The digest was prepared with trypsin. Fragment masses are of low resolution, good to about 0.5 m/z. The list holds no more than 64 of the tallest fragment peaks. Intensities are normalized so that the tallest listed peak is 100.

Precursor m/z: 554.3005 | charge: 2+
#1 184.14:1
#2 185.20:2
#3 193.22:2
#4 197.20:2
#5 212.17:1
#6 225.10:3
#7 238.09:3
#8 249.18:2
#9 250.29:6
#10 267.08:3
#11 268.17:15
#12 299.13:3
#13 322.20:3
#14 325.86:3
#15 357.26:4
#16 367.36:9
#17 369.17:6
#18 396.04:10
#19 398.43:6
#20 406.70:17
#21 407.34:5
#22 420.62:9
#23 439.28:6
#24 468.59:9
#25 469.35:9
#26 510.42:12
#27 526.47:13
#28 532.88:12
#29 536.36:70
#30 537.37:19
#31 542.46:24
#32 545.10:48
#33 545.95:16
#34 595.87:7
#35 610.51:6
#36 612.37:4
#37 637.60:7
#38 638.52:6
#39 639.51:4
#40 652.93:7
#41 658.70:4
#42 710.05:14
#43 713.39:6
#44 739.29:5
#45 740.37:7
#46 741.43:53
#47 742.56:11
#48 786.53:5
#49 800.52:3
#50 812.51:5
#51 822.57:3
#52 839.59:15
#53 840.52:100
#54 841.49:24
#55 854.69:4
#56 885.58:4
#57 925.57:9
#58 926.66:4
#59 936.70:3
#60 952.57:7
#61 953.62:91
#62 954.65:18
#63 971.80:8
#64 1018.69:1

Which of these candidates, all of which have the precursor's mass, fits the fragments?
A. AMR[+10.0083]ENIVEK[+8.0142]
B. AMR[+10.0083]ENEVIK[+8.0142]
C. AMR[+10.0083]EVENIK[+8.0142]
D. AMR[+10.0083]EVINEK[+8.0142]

B fits best. For the b and y ions, the match counts are 6 for A, 11 for B, 9 for C and 8 for D.

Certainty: 0.99
Explained peaks: 840.52 b(7) | 953.62 b(8) | 741.43 b(6) | 545.10 parent-H2O^2 | 841.49 b(7) isotope | 954.65 b(8) isotope | 268.17 y(2) | 742.56 b(6) isotope | 367.36 y(3) | 925.57 a(8) | 713.39 a(6) | 250.29 y(2)-H2O | 369.17 b(3) | 610.51 y(5) | 812.51 a(7) | 612.37 b(5) | 822.57 b(7)-H2O | 185.20 b(2)-H2O | 1018.69 y(8)-H2O